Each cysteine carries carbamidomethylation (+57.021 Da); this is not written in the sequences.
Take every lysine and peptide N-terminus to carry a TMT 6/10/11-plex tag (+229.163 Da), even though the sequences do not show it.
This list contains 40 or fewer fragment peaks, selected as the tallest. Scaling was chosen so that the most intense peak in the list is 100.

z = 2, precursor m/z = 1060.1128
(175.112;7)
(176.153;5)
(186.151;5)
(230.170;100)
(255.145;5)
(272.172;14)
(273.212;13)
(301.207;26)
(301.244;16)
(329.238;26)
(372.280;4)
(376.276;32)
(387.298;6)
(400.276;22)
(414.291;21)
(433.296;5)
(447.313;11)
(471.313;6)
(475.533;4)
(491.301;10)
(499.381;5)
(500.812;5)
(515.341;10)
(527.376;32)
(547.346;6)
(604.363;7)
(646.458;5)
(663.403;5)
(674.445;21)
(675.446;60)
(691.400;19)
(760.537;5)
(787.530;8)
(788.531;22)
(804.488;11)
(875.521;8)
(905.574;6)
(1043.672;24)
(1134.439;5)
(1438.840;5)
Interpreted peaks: 376.276 (y1) | 491.301 (y2) | 329.238 (b1) | 400.276 (b2) | 547.346 (b3) | 604.363 (b4) | 691.400 (b5) | 804.488 (b6) | 875.521 (b7) | 301.244 (a1) | 372.280 (a2) | 663.403 (a5) | 230.170 (intact tag)
Sequences that fit: {"VAFGSLAANGPTTLVDK": "99%"}
Mods: only the fixed ones
Theoretical neutral mass: 2118.2090 Da
Precursor error: +0.9 ppm
Explained intensity: 44%
Cleavages seen: 9 of 16
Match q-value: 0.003
Protein: Nuclear pore complex protein Nup50 (NUP50, Q9UKX7)
Position in protein: 111-127
Organism: Homo sapiens
Observed mass: 2118.211 Da

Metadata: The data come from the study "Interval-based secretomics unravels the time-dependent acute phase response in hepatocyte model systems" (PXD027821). Organism of origin: Homo sapiens. Recorded for this sample: material: secretome (cell culture supernatant). The digestion used trypsin. The measurements were made on Q Exactive.